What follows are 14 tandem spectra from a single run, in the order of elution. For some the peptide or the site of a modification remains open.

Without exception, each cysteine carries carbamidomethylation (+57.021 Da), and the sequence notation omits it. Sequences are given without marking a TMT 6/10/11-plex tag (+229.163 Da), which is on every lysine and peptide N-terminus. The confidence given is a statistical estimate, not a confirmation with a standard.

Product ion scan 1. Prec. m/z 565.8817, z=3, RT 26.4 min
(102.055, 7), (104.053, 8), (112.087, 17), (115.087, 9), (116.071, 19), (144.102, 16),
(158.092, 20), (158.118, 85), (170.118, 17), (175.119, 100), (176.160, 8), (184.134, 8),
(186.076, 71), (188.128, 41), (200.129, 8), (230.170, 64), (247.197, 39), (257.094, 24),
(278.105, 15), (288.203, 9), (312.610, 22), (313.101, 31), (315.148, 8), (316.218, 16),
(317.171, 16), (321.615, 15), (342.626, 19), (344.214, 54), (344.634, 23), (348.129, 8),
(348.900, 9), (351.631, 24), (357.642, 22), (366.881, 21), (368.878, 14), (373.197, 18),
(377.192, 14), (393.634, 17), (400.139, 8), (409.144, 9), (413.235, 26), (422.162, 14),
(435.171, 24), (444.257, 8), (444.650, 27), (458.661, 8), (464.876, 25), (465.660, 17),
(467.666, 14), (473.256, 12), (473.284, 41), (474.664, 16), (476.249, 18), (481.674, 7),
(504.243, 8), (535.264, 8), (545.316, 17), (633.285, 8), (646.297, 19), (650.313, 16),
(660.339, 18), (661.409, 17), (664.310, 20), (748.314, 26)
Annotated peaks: {"175.119": "y1", "288.203": "y2", "535.264": "y4", "351.631": "y5++", "409.144": "y6++", "474.664": "y7++", "344.214": "b1", "504.243": "b2", "633.285": "b3", "748.314": "b4", "158.092": "y1-NH3", "342.626": "y5-H2O++", "400.139": "y6-H2O++", "465.660": "y7-H2O++", "316.218": "a1", "476.249": "a2", "102.055": "imm E", "104.053": "imm M", "112.087": "imm R-NH3", "230.170": "intact tag"}
Top hit: NCEDMDECSIR, carrying a calcium ion in place of two protons (+37.947 Da) at an undetermined site
Certainty: strong

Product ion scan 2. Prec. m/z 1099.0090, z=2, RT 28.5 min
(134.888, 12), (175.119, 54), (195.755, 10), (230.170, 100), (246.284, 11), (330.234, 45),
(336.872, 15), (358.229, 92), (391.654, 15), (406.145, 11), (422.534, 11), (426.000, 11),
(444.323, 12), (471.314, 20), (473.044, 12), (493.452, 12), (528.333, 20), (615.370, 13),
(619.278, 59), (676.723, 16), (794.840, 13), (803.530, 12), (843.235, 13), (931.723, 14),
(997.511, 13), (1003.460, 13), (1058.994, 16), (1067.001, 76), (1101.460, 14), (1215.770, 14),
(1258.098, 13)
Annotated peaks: {"175.119": "y1", "619.278": "y5", "358.229": "b1", "471.314": "b2", "528.333": "b3", "615.370": "b4", "1101.460": "y9-H2O", "330.234": "a1", "230.170": "intact tag"}
Top hit: QLGSM[Oxidation]SLDEQQDNSNER at M+1
Certainty: strong
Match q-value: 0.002

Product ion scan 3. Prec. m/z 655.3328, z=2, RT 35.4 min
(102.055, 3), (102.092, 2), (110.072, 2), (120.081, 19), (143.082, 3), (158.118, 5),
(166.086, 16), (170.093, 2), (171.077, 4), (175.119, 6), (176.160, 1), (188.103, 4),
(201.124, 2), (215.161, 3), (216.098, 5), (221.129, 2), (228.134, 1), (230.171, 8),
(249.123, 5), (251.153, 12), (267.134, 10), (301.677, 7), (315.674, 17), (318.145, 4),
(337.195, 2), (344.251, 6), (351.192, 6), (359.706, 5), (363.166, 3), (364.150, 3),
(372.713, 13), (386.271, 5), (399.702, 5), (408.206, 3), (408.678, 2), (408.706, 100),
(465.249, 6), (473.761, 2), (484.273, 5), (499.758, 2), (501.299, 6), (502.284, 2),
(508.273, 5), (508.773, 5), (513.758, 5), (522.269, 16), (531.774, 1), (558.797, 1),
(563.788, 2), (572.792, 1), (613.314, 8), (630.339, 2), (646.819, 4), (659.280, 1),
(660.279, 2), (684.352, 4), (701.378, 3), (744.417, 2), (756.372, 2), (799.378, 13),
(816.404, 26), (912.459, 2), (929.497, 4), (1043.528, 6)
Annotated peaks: {"166.086": "y1", "267.134": "y2", "386.271": "b1", "501.299": "b2", "630.339": "b3", "701.378": "b4", "351.192": "b4++", "816.404": "b5", "408.706": "b5++", "929.497": "b6", "465.249": "b6++", "1043.528": "b7", "522.269": "b7++", "572.792": "b8++", "249.123": "y2-H2O", "363.166": "y3-H2O", "364.150": "y3-NH3", "484.273": "b2-NH3", "613.314": "b3-NH3", "684.352": "b4-NH3", "799.378": "b5-NH3", "399.702": "b5-H2O++", "912.459": "b6-NH3", "513.758": "b7-NH3++", "563.788": "b8-H2O++", "646.819": "parent-NH3++", "188.103": "int NT-CO", "216.098": "int NT", "228.134": "int IN", "102.055": "imm E", "120.081": "imm F", "230.171": "intact tag"}
Top hit: RDEADINTF
Certainty: very strong
Mass error: -0.2 ppm
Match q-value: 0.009
Specificity: one end was not made by the enzyme

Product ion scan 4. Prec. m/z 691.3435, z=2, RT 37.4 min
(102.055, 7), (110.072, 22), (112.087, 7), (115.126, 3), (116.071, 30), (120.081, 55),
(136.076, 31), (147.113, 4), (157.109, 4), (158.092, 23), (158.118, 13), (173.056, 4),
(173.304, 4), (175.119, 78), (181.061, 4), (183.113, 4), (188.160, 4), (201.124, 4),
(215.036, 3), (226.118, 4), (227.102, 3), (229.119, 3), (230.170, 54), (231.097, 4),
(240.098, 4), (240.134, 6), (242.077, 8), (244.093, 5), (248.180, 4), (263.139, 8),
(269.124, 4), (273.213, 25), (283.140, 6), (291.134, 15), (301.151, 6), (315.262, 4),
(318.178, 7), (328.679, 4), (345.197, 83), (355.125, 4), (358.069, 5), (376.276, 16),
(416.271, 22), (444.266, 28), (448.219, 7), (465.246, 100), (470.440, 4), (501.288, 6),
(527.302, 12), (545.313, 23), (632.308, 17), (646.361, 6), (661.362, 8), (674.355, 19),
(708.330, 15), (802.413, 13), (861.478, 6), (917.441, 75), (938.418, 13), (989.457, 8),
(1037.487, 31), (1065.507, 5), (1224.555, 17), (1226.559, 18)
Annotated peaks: {"175.119": "y1", "318.178": "y2", "465.246": "y3", "708.330": "y5", "938.418": "y7", "1037.487": "y8", "345.197": "b1", "444.266": "b2", "545.313": "b3", "674.355": "b4", "802.413": "b5", "917.441": "b6", "157.109": "y1-H2O", "158.092": "y1-NH3", "301.151": "y2-NH3", "448.219": "y3-NH3", "527.302": "b3-H2O", "416.271": "a2", "646.361": "a4", "183.113": "int VT-H2O", "201.124": "int VT", "231.097": "int TE", "244.093": "int QD", "263.139": "int FE[Methyl]-CO", "291.134": "int FE[Methyl]", "102.055": "imm E", "112.087": "imm R-NH3", "120.081": "imm F", "230.170": "intact tag"}
Top hit: DVTEQDFE[Methyl]R
Certainty: strong
Mass error: +0.0 ppm
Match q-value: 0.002

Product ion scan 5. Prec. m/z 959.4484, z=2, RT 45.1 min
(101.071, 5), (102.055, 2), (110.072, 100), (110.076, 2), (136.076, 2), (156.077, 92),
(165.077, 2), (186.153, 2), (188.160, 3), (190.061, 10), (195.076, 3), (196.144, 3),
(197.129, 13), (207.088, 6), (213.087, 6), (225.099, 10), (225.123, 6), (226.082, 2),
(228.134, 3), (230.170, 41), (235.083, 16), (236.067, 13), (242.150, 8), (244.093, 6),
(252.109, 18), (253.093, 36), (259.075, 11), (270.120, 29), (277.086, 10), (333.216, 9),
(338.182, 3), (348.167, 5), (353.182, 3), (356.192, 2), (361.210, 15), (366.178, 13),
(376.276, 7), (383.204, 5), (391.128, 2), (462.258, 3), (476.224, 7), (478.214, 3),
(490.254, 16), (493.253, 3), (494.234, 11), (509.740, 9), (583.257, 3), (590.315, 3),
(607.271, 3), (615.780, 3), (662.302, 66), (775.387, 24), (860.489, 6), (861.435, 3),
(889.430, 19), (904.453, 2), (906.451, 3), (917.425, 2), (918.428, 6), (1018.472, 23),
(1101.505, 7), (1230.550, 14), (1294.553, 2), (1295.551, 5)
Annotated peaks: {"156.077": "y1", "270.120": "y2", "383.204": "y3", "361.210": "b1", "490.254": "b2", "662.302": "b4", "775.387": "b5", "889.430": "b6", "1018.472": "b7", "1294.553": "b9", "252.109": "y2-H2O", "253.093": "y2-NH3", "366.178": "y3-NH3", "493.253": "y4-H2O", "494.234": "y4-NH3", "1101.505": "b8-CH4SO", "1230.550": "b9-CH4SO", "333.216": "a1", "462.258": "a2", "861.435": "a6", "226.082": "int NE-H2O", "228.134": "int LN", "242.150": "int IQ", "244.093": "int NE", "259.075": "int EM[Oxidation]-H2O", "277.086": "int EM[Oxidation]", "356.192": "int QLN", "391.128": "int NEM[Oxidation]", "101.071": "imm Q", "102.055": "imm E", "110.072": "imm H", "230.170": "intact tag"}
Top hit: MEGDLNEM[Oxidation]EIQLNH
Certainty: very strong
Mass error: +0.6 ppm
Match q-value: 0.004
Specificity: one end was not made by the enzyme

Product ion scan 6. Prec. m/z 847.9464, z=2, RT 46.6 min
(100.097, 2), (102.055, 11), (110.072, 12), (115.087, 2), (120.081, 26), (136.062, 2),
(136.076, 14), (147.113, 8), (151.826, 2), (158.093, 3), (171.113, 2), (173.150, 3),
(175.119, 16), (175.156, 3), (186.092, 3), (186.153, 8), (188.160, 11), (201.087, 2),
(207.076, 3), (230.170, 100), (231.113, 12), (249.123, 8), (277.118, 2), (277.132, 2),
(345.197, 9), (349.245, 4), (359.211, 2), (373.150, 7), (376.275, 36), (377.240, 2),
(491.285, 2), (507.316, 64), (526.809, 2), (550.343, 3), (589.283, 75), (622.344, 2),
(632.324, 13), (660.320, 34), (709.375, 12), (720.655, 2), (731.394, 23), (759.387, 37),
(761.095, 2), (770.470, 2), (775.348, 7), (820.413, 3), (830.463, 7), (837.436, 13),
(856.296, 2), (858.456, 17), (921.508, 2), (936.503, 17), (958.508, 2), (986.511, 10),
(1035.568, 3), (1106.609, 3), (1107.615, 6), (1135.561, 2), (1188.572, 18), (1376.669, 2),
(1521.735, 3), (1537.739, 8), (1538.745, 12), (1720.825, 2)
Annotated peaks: {"376.275": "y1", "507.316": "y2", "622.344": "y3", "709.375": "y4", "837.436": "y5", "936.503": "y6", "1035.568": "y7", "1106.609": "y8", "377.240": "b1", "589.283": "b3", "660.320": "b4", "759.387": "b5", "858.456": "b6", "986.511": "b7", "1188.572": "b9", "820.413": "y5-NH3", "349.245": "a1", "632.324": "a4", "731.394": "a5", "830.463": "a6", "171.113": "int AV", "120.081": "imm F", "230.170": "intact tag"}
Top hit: FD[Dehydrated]DAVVQSDMK
Certainty: weak
Runners-up: FDD[Dehydrated]AVVQSDMK (weak)
The peaks do not settle the modification site.

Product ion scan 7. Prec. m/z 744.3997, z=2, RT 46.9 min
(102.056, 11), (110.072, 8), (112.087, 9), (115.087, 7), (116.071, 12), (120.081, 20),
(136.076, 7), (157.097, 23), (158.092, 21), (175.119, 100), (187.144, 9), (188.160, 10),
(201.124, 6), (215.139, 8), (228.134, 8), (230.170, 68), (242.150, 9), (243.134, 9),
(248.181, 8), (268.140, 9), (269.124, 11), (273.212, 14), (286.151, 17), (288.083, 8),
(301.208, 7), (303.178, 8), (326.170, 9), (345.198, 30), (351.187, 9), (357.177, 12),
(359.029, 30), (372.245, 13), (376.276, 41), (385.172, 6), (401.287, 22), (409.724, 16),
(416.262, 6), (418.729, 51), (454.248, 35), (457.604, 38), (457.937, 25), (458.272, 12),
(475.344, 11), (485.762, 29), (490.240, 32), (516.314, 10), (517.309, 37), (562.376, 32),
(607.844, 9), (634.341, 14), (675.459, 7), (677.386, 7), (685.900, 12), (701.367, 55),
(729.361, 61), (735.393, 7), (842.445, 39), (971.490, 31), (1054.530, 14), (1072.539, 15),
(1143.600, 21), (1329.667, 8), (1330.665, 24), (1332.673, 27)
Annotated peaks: {"175.119": "y1", "303.178": "y2", "416.262": "y3", "517.309": "y4", "1143.600": "y10", "345.198": "b1", "729.361": "b5", "842.445": "b6", "971.490": "b7", "1072.539": "b8", "158.092": "y1-NH3", "286.151": "y2-NH3", "1054.530": "b8-H2O", "701.367": "a5", "735.393": "parent-H2O++", "385.172": "int SD[Dehydrated]SI", "102.056": "imm E", "112.087": "imm R-NH3", "230.170": "intact tag"}
Top hit: DSD[Dehydrated]SILETLQR
Certainty: weak
Runners-up: DSDS[Dehydrated]ILETLQR (very weak); DS[Dehydrated]DSILETLQR (very weak)
The peaks do not settle the modification site.

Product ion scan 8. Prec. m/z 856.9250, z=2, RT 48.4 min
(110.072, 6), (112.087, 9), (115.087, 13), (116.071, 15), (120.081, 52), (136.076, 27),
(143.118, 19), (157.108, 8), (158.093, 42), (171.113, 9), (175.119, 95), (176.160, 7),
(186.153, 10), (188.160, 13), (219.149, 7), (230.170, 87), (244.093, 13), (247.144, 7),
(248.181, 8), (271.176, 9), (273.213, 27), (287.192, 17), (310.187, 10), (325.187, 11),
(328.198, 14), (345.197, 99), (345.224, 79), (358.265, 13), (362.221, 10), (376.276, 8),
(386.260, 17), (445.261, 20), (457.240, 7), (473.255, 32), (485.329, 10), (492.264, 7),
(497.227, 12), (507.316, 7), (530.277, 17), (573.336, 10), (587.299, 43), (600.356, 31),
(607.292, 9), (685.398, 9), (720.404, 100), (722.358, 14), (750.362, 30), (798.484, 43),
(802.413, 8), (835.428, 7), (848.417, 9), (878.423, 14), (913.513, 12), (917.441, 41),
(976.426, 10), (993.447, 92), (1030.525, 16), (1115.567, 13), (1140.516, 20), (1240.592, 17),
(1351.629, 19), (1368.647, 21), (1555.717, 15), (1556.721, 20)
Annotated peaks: {"175.119": "y1", "345.224": "y3", "573.336": "y5", "720.404": "y6", "835.428": "y7", "1368.647": "y12", "345.197": "b1", "993.447": "b7", "1140.516": "b8", "157.108": "y1-H2O", "158.093": "y1-NH3", "271.176": "y2-NH3", "328.198": "y3-NH3", "457.240": "y4-NH3", "1351.629": "y12-NH3", "848.417": "parent-NH3++", "143.118": "int GL-CO", "171.113": "int GL", "219.149": "int FV-CO", "247.144": "int FV", "112.087": "imm R-NH3", "120.081": "imm F", "136.076": "imm Y", "230.170": "intact tag"}
Top hit: DTGTYE[Dehydrated]DFVEGLR
Certainty: weak
Runners-up: DTGT[Dehydrated]YEDFVEGLR (very weak); DT[Dehydrated]GTYEDFVEGLR (very weak)
The peaks do not settle the modification site.

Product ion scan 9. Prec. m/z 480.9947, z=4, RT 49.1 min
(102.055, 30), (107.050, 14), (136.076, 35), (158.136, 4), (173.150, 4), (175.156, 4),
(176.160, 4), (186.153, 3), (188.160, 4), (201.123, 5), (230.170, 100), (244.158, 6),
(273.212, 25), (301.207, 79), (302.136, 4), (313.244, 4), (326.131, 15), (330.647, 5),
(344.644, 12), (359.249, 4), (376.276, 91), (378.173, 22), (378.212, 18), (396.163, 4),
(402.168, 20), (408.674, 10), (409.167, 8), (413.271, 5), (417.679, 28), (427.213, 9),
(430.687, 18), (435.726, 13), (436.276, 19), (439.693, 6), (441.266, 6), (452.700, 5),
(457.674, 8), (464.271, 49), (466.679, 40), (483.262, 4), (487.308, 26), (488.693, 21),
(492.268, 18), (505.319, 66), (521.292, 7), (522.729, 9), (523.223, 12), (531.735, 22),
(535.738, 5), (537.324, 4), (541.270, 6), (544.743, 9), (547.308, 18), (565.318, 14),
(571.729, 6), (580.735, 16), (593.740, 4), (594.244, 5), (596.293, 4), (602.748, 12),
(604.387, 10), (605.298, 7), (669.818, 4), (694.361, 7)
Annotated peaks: {"376.276": "y1", "505.319": "y2", "604.387": "y3", "435.726": "y5++", "492.268": "y6++", "301.207": "b1", "464.271": "b2", "565.318": "b3", "694.361": "b4", "359.249": "y1-NH3", "487.308": "y2-H2O", "244.158": "y2-H2O++", "427.213": "y5-NH3++", "483.262": "y6-H2O++", "541.270": "y7-NH3++", "605.298": "y8-H2O++", "669.818": "y9-H2O++", "547.308": "b3-H2O", "273.212": "a1", "436.276": "a2", "537.324": "a3", "102.055": "imm E", "136.076": "imm Y", "230.170": "intact tag"}
Top hit: AYTEEDLDLVEK, carrying a calcium ion in place of two protons (+37.947 Da) at an undetermined site
Certainty: strong

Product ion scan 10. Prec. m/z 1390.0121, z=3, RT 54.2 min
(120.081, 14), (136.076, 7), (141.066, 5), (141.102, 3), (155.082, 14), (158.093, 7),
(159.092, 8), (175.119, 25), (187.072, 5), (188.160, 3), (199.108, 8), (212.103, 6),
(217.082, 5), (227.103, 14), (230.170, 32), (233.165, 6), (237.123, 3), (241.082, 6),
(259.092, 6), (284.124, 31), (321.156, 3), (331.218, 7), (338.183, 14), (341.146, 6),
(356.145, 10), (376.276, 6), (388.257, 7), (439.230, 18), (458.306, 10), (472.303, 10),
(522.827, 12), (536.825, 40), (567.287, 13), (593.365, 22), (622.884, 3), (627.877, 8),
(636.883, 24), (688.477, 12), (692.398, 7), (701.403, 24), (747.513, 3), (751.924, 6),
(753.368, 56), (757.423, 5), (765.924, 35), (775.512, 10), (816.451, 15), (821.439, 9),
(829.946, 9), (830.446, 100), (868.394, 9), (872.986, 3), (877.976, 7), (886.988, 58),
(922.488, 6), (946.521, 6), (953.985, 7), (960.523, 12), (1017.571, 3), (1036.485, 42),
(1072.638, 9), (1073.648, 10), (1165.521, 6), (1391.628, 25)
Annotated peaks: {"175.119": "y1", "338.183": "y2", "439.230": "y3", "567.287": "y4", "753.368": "y5", "868.394": "y6", "1036.485": "y8", "1165.521": "y9", "1391.628": "y11", "331.218": "b1", "688.477": "b2", "775.512": "b3", "388.257": "b3++", "472.303": "b5++", "1072.638": "b6", "536.825": "b6++", "593.365": "b7++", "636.883": "b8++", "701.403": "b9++", "765.924": "b10++", "830.446": "b11++", "886.988": "b12++", "960.523": "b13++", "158.093": "y1-NH3", "321.156": "y2-NH3", "627.877": "b8-H2O++", "692.398": "b9-H2O++", "821.439": "b11-H2O++", "877.976": "b12-H2O++", "747.513": "a3", "155.082": "int GP", "187.072": "int AD", "199.108": "int EP-CO", "212.103": "int GPG", "217.082": "int SE", "227.103": "int EP", "241.082": "int EE-H2O", "259.092": "int EE", "284.124": "int EGP", "341.146": "int EGPG", "356.145": "int EPE", "120.081": "imm F", "136.076": "imm Y", "159.092": "imm W", "230.170": "intact tag", "1073.648": "b6 M+1"}
Top hit: TKSPAELSEEELFLSADEGPGEPEEPADWQTYR at M+2
Certainty: very strong
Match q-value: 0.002

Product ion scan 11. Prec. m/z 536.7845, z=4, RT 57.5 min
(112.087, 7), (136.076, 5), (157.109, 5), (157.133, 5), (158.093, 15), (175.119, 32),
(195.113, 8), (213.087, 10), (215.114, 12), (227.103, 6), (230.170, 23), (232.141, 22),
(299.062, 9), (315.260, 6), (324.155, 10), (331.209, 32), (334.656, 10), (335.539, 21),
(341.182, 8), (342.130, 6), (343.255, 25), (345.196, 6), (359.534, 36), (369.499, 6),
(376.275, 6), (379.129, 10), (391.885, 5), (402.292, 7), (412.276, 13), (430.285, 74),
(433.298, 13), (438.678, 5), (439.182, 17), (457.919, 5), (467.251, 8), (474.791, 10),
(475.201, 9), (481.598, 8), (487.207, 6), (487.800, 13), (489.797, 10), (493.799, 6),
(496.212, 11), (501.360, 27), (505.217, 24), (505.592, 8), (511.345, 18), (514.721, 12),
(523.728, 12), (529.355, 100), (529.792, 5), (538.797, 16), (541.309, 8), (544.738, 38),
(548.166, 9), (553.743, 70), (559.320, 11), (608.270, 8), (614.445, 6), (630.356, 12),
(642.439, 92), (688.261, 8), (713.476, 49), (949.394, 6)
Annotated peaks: {"175.119": "y1", "232.141": "y2", "331.209": "y3", "559.320": "y5", "630.356": "y6", "505.217": "y9++", "553.743": "y10++", "343.255": "b1", "430.285": "b2", "529.355": "b3", "642.439": "b4", "713.476": "b5", "157.109": "y1-H2O", "158.093": "y1-NH3", "215.114": "y2-NH3", "541.309": "y5-H2O", "496.212": "y9-H2O++", "544.738": "y10-H2O++", "412.276": "b2-H2O", "511.345": "b3-H2O", "315.260": "a1", "402.292": "a2", "501.360": "a3", "614.445": "a4", "195.113": "int PP", "213.087": "int PD", "227.103": "int PE", "324.155": "int PPE", "439.182": "int DPPE", "548.166": "int PPED[Cation:Ca]A", "112.087": "imm R-NH3", "230.170": "intact tag"}
Top hit: LSVLALPDPPEDAEVVGR, carrying a calcium ion in place of two protons (+37.947 Da) at an undetermined site
Certainty: strong

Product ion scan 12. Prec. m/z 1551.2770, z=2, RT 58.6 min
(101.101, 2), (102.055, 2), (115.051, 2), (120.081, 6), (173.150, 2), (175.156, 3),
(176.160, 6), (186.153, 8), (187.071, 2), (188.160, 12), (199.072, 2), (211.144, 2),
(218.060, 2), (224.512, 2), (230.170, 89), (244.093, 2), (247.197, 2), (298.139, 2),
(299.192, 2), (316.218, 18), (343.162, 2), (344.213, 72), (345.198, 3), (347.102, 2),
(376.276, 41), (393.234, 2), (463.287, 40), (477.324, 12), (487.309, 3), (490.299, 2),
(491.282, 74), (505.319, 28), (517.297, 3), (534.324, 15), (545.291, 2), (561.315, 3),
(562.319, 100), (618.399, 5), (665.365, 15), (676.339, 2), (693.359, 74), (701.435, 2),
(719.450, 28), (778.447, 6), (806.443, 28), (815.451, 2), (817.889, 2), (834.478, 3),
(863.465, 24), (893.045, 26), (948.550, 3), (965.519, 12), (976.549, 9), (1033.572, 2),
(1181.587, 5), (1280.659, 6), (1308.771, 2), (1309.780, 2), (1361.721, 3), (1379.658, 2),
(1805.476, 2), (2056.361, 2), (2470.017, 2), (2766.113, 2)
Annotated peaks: {"376.276": "y1", "505.319": "y2", "618.399": "y3", "719.450": "y4", "834.478": "y5", "965.519": "y6", "1181.587": "y8", "1280.659": "y9", "344.213": "b1", "491.282": "b2", "562.319": "b3", "693.359": "b4", "806.443": "b5", "863.465": "b6", "976.549": "b7", "1033.572": "b8", "1379.658": "b11", "487.309": "y2-H2O", "701.435": "y4-H2O", "1361.721": "y10-H2O", "545.291": "b3-NH3", "676.339": "b4-NH3", "316.218": "a1", "463.287": "a2", "534.324": "a3", "665.365": "a4", "778.447": "a5", "948.550": "a7", "115.051": "int GG", "187.071": "int GE", "218.060": "int GC", "244.093": "int GEG", "343.162": "int GGEV", "347.102": "int CGE", "102.055": "imm E", "120.081": "imm F", "230.170": "intact tag"}
Top hit: NFAMIGLGCGEGGEVVVTDMDTIEK at M+1
Certainty: very strong
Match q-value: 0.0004

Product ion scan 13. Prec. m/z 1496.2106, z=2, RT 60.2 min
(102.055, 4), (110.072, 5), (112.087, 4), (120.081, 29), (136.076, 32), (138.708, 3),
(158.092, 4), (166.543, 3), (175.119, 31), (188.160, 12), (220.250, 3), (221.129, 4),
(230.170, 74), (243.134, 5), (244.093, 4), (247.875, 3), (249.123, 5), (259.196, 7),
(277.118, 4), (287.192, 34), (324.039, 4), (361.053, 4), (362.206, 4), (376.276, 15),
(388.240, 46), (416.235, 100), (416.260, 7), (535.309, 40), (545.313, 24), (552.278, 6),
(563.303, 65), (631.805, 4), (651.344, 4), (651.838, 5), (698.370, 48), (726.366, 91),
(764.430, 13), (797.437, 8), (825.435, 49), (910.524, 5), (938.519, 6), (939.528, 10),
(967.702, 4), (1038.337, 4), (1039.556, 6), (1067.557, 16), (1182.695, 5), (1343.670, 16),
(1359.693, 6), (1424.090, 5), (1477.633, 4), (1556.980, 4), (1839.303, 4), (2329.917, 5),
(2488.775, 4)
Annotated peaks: {"175.119": "y1", "552.278": "y4", "651.344": "y5", "764.430": "y6", "287.192": "b1", "416.235": "b2", "563.303": "b3", "726.366": "b4", "825.435": "b5", "938.519": "b6", "1067.557": "b7", "158.092": "y1-NH3", "259.196": "a1", "388.240": "a2", "535.309": "a3", "698.370": "a4", "797.437": "a5", "910.524": "a6", "221.129": "int TF-CO", "243.134": "int IE", "249.123": "int TF", "277.118": "int EF", "102.055": "imm E", "112.087": "imm R-NH3", "120.081": "imm F", "136.076": "imm Y", "230.170": "intact tag", "939.528": "b6 M+1"}
Top hit: GEFYVIEYAACDATYN[Deamidated]EIVTFER at M+1
Certainty: weak
Runners-up: GEFYVIEYAACDATYNEIVTFER at M+2 (very weak)
A deamidated peptide is hard to tell from a heavier isotope of the unmodified one.

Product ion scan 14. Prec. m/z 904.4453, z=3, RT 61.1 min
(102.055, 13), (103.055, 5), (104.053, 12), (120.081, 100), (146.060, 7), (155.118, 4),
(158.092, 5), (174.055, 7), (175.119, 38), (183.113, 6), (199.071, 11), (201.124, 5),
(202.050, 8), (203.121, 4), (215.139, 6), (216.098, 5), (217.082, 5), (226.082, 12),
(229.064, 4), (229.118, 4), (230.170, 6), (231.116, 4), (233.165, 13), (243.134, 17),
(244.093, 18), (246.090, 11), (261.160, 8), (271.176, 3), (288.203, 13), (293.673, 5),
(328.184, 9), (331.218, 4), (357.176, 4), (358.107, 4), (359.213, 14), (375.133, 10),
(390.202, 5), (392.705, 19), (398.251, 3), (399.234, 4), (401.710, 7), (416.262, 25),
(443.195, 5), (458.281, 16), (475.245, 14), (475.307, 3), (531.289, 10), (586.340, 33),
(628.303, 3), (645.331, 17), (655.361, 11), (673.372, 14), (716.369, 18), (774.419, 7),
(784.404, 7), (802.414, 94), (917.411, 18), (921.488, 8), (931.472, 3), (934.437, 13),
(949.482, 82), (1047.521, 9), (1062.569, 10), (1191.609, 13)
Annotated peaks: {"175.119": "y1", "288.203": "y2", "416.262": "y3", "531.289": "y4", "645.331": "y5", "716.369": "y6", "934.437": "y7", "1047.521": "y8", "359.213": "b1", "458.281": "b2", "586.340": "b3", "673.372": "b4", "802.414": "b5", "949.482": "b6", "1062.569": "b7", "1191.609": "b8", "158.092": "y1-NH3", "271.176": "y2-NH3", "398.251": "y3-H2O", "399.234": "y3-NH3", "628.303": "y5-NH3", "917.411": "y7-NH3", "655.361": "b4-H2O", "784.404": "b5-H2O", "931.472": "b6-H2O", "331.218": "a1", "774.419": "a5", "921.488": "a6", "199.071": "int SE-H2O", "201.124": "int EV-CO", "203.121": "int VM-CO", "215.139": "int IE-CO", "216.098": "int QS", "217.082": "int SE", "226.082": "int NE-H2O", "229.118": "int EV", "231.116": "int VM", "233.165": "int FI-CO", "243.134": "int IE", "244.093": "int NE", "246.090": "int MN", "261.160": "int FI", "357.176": "int NEI", "375.133": "int MNE", "390.202": "int EFI", "102.055": "imm E", "104.053": "imm M", "120.081": "imm F", "230.170": "intact tag"}
Top hit: EVQSEFIEVMNEIW[Dioxidation]ANDQIR
Certainty: strong
Mass error: +1.1 ppm
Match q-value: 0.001

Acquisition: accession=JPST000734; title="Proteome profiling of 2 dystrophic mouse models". The sample derives from Mus musculus. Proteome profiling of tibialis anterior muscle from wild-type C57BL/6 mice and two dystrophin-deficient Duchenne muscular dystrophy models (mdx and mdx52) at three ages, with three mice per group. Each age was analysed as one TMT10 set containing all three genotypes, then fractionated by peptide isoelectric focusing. Sample conditions: strain: C57BL/6 background; material: tibialis anterior muscle; health: mixed: healthy and Duchenne muscular dystrophy models; multiplexed genotypes: wild type, mdx, mdx52 (3 mice each); fraction: IEF fraction 10. Protease for the digest: trypsin. Instrument: Q Exactive; fragmentation: HCD.